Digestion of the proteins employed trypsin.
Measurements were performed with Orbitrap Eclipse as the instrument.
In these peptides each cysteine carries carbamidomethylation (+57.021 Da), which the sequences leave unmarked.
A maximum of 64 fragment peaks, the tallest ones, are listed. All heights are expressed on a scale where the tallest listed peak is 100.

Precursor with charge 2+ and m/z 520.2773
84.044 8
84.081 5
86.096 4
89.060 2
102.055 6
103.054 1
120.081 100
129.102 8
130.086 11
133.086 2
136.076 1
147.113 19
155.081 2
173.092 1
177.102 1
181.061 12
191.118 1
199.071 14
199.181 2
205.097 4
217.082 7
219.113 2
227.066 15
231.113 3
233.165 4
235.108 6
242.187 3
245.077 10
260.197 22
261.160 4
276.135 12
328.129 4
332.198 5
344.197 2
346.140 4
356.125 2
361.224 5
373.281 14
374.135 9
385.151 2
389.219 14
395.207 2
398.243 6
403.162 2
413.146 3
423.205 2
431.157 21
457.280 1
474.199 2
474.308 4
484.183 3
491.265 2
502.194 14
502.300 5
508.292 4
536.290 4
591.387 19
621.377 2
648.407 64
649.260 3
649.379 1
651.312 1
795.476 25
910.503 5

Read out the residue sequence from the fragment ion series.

The 2+ precursor ion, m/z 520.2773, has neutral mass 1038.540 Da.

y-ion ladder, read starting at the C-terminus, from H2O plus a proton (19.018):
y1 147.113: +128.095 = K
y2 260.197: +113.084 = L/I
y3 373.281: +113.084 = L/I
y5 591.387: +218.106 = a gap that could be A + F
y6 648.407: +57.020 = G
y7 795.476: +147.069 = F
y8 910.503: +115.027 = D
Going from the last y ion to the whole peptide (MH+): 129.04 = E

Together the steps give EDFG[218.106]LLK, with each open stretch written as its mass. I and L are not distinguished.

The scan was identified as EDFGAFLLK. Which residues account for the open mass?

AF weighs 218.106, for the gap of 218.106.
Calculated mass 1038.539 Da; observed 1038.540 Da.

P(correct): 99%
Ion assignments: [(84.044, "immonium E-H2O"), (84.081, "immonium K-NH3"), (86.096, "immonium L/I"), (102.055, "a1+"), (120.081, "immonium F"), (129.102, "y1-H2O+"), (130.086, "y1-NH3+"), (147.113, "y1+"), (177.102, "internal FG-CO"), (191.118, "internal AF-CO"), (205.097, "internal FG"), (217.082, "a2+"), (219.113, "internal AF"), (227.066, "b2-H2O+"), (233.165, "internal FL-CO"), (242.187, "y2-H2O+"), (245.077, "b2+"), (260.197, "y2+"), (261.160, "internal FL"), (276.135, "internal FGA"), (332.198, "internal AFL"), (373.281, "y3+"), (374.135, "b3-H2O+"), (389.219, "internal GAFL"), (398.243, "y7++"), (423.205, "internal FGAF"), (431.157, "b4-H2O+"), (502.194, "b5-H2O+"), (591.387, "y5+"), (648.407, "y6+"), (649.260, "b6-H2O+"), (795.476, "y7+"), (910.503, "y8+")]